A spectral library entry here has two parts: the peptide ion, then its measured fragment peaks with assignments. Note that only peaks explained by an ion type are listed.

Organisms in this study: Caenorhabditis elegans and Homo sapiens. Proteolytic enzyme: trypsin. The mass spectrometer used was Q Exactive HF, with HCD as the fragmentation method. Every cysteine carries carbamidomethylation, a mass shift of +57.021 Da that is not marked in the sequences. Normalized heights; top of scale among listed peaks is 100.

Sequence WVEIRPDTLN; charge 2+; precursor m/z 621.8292
86.097	100	imm L/I
87.056	12	imm N
102.055	11	imm E
133.061	44	y1
159.092	55	imm W
229.119	12	y2-NH3
258.161	67	a2
286.155	13	b2
715.370	7	y6
811.440	7	y7-NH3
828.458	15	y7
896.459	8	b7
940.475	22	y8-NH3
957.504	47	y8
997.508	11	b8
1056.573	20	y9
Est. probability: 99%

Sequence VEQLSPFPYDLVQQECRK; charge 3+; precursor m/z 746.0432
201.124	52	a2
229.118	34	b2
329.182	9	a3
357.176	38	b3
376.150	24	int. PYD
463.245	12	y3
489.235	9	int. PYDL
718.355	100	y11++
720.348	14	y5
791.889	15	y12++
792.390	19	y12++ isotope
840.415	34	y13++
848.407	31	y6
883.932	22	y14++
947.474	17	y7
1060.559	19	y8
1175.580	13	y9
1338.653	12	y10
1435.701	51	y11
Est. probability: 99%

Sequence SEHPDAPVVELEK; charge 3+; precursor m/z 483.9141
102.055	14	imm E
110.072	63	imm H
129.102	55	y1-H2O
130.086	52	y1-NH3
147.113	100	y1
258.145	28	y2-H2O
276.156	22	y2
336.131	11	b3-H2O
342.201	10	int. VEL
354.139	46	b3
367.657	19	b7++
389.240	28	y3
471.247	15	int. VELE
500.271	11	y9++
518.284	21	y4
566.219	26	b5
609.261	22	a6
617.352	47	y5
637.259	98	b6
716.420	14	y6
833.378	11	b8
Est. probability: 99%